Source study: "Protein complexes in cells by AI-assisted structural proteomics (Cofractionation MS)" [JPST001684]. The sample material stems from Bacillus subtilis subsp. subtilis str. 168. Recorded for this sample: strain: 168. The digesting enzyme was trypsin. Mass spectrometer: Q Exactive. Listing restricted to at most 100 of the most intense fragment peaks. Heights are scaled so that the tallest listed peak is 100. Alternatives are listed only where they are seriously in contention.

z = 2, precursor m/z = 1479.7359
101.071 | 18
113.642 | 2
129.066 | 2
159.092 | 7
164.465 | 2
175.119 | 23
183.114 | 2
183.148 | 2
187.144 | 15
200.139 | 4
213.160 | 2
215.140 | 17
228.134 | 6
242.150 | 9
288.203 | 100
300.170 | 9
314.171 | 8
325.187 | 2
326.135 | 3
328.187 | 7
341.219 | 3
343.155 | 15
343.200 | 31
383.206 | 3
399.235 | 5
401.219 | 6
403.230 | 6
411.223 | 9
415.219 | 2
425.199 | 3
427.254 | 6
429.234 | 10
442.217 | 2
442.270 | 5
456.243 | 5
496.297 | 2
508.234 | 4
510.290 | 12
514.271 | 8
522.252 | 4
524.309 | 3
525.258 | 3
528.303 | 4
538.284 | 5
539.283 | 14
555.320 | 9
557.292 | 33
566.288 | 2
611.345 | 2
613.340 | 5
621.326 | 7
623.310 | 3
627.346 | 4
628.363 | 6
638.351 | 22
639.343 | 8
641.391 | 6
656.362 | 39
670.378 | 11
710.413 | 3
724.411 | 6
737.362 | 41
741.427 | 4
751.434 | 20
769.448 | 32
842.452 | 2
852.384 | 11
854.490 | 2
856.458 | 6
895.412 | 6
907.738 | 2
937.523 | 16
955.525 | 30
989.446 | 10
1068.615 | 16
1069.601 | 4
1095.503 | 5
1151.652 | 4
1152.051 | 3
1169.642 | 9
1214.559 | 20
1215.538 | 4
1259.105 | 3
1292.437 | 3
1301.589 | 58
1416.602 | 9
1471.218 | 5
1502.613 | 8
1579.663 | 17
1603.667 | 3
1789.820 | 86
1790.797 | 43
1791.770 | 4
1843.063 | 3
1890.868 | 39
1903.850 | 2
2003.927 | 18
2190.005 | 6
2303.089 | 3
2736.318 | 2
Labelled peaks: y1+ = 175.12, y2+ = 288.20, y3+ = 403.23, y4+ = 566.29, y5+ = 623.31, y6+ = 737.36, y7+ = 852.38, y8+ = 989.45, y10+ = 1214.56, y11+ = 1301.59, y12+ = 1416.60, y13+ = 1579.66, y15+ = 1789.82, y15++ = 895.41, y16+ = 1890.87, y17+ = 2003.93, y18+ = 2190.01, y18++ = 1095.50, y19+ = 2303.09, y19++ = 1152.05, y21++ = 1259.11, b2+ = 215.14, b3+ = 343.20, b4+ = 442.27, b5+ = 557.29, b6+ = 656.36, b7+ = 769.45, b8+ = 955.53, b9+ = 1068.62, b10+ = 1169.64, b3-H2O+ = 325.19, b5-H2O+ = 539.28, b6-H2O+ = 638.35, b6-NH3+ = 639.34, b7-H2O+ = 751.43, b8-H2O+ = 937.52, b10-H2O+ = 1151.65, a2+ = 187.14, a6+ = 628.36, precursor-NH3++ = 1471.22, internal-QV-CO = 200.14, internal-VL = 213.16, internal-QV = 228.13, internal-LQ = 242.15, internal-LW = 300.17, internal-VDV = 314.17, internal-DVL = 328.19, internal-LQV = 341.22, internal-WLT-H2O = 383.21, internal-WLT = 401.22, internal-VDVL = 427.25, internal-LQVD = 456.24, immonium Q = 101.07, immonium W = 159.09
Putative peptide: TLQVDVLWLTPIYDSPQHDNGYDIR
Certainty: almost certain
Competing matches: -
Modified residues: none
Elemental formula: C134H200N34O42
Precursor mass error: +0.4 ppm
Cleavages seen: 21 of 24
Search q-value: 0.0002
Protein: Trehalose-6-phosphate hydrolase (treA, P39795)
Species: Bacillus subtilis
Order taken from the database: T1-L2, P11-I12, P16-Q17